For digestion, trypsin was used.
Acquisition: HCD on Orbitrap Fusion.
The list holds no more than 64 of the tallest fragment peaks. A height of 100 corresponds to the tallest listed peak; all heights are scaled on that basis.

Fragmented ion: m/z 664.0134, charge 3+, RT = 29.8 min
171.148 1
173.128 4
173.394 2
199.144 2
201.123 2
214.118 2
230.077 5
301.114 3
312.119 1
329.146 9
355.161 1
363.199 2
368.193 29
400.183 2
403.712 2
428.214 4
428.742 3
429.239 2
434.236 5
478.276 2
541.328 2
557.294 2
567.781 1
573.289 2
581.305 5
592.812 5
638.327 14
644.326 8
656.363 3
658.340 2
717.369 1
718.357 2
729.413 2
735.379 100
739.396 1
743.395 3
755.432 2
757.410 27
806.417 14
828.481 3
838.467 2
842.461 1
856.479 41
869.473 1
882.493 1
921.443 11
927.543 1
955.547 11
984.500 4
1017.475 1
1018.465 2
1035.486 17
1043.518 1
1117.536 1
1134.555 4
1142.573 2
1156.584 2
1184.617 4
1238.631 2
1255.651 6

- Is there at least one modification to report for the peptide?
  Negative.

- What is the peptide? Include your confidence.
  SLDKEAIVVNDAPGFATSR
Confidence in the match: near certain, 99%

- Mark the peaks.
  735.379 -> y7; 856.479 -> b8; 368.193 -> y7 2+; 757.410 -> b7; 1035.486 -> y10; 806.417 -> y8; 638.327 -> y6; 955.547 -> b9; 921.443 -> y9; 329.146 -> int(VND); 644.326 -> b6; 1255.651 -> b12; 592.812 -> b11 2+; 581.305 -> y5; 230.077 -> int(ND); 434.236 -> y4; 428.214 -> int(VVND); 173.128 -> a2; 1134.555 -> y11; 1184.617 -> b11; 301.114 -> int(NDA); 828.481 -> a8; 428.742 -> b8 2+; 403.712 -> y8 2+; 478.276 -> b9 2+; 214.118 -> int(VN); 363.199 -> y3; 1018.465 -> y10-NH3; 573.289 -> b5; 400.183 -> int(VNDA); 1238.631 -> b12-NH3; 838.467 -> b8-H2O; 201.123 -> b2; 718.357 -> y7-NH3; 729.413 -> a7; 658.340 -> precursor-NH3 3+; 199.144 -> int(VV); 717.369 -> y7-H2O; 1017.475 -> y10-H2O; 739.396 -> b7-H2O; 1117.536 -> y11-NH3; 171.148 -> int(VV-CO); 567.781 -> y11 2+

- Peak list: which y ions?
  y3, y4, y5, y6, y7, y8, y9, y10 and y11.

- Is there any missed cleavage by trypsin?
  The chain stayed uncut after K4, which makes 1.

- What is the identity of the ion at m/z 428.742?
  m/z 428.742 is labelled b8 2+, which refers to the first 8 residues (SLDKEAIV), charge 2+.

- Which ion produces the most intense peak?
  The peak at m/z 735.379 is y7: the last 7 residues (PGFATSR), charge 1+.